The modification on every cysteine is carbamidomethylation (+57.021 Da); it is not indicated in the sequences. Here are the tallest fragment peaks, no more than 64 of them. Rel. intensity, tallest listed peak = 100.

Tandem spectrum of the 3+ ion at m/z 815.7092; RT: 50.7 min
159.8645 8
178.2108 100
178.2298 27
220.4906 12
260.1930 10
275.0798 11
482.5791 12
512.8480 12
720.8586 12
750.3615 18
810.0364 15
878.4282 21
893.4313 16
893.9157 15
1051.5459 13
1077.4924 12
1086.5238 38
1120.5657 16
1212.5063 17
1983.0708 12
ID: NCGQTVHDEVANK(+114.04)QTMEELK [strong]
Modifications: a diglycine remnant of ubiquitin on K13 | Formula: C98H161N31O38S2 | Calculated monoisotopic mass: 2444.1060 Da | Precursor mass error: -0.1 ppm | Share of listed intensity explained: 30% | Bonds covered: 6 of 19 | Protein match: Hepatocyte growth factor-regulated tyrosine kinase substrate (HGS, O14964) | Residues: 74-93 | Organism: Homo sapiens | Neutral mass: 2444.106 Da | Order taken from the database: N1-C2, G3-V6, H7-N12, T15-E18, L19-K20
Peak labels:
159.8645 8 n/a
178.2108 100 n/a
178.2298 27 n/a
220.4906 12 n/a
260.1930 10 y2
275.0798 11 b2
482.5791 12 n/a
512.8480 12 n/a
720.8586 12 n/a
750.3615 18 y6
810.0364 15 p-17^3
878.4282 21 y7
893.4313 16 y14^2
893.9157 15 n/a
1051.5459 13 n/a
1077.4924 12 y18-17^2
1086.5238 38 n/a
1120.5657 16 y8
1212.5063 17 n/a
1983.0708 12 n/a

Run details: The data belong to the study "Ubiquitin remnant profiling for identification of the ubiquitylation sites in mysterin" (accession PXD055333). Material from Homo sapiens was analysed. The enzyme used for digestion was trypsin. Fragment spectra were generated by HCD and measured on Orbitrap Fusion Lumos.